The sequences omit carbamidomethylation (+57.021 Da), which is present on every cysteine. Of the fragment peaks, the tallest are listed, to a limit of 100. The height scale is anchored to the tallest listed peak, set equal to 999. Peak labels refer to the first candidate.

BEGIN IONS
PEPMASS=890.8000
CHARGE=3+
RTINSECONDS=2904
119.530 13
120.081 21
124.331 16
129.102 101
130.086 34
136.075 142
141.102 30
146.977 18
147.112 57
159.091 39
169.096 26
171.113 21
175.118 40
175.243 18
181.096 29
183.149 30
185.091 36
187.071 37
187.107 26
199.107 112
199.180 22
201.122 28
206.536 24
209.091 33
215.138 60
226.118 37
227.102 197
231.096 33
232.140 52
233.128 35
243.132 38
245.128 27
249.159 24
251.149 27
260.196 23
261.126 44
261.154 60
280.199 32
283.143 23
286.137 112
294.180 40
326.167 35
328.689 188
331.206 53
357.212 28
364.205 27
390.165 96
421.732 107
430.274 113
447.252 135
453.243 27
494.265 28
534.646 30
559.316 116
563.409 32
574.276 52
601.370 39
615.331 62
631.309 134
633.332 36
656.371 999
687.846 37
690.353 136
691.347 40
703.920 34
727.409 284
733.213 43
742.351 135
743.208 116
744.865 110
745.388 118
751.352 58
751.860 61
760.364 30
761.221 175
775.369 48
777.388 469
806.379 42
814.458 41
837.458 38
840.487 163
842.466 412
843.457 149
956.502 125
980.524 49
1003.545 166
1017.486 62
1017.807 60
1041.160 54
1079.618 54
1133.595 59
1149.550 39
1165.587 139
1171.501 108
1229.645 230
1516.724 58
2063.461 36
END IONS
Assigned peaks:
136.075 → imm(Y)
175.118 → y_1
232.140 → y_2
286.137 → internal N(deam)GL
326.167 → internal PEV
328.689 → b_6^2
331.206 → y_3
364.205 → y_7^2
390.165 → internal PEY
430.274 → y_4
559.316 → y_5
615.331 → y_11^2
633.332 → b_11-H2O^2
656.371 → y_6
727.409 → y_7
840.487 → y_8
1003.545 → y_9
1229.645 → y_11
Match: KLEN(deam)GLIKEPCGTPEYLAPEVVGR, probability 0.80; else KLENGLIKEPCGTPEYLAPEVVGR selected as M+1, probability 0.10
The 1 Da shift has two readings: isotope or deamidation.
Taxon: Homo sapiens; Measured neutral mass: 2669.378 Da

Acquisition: The sample was sourced from Homo sapiens. Ion dissociation was performed by HCD.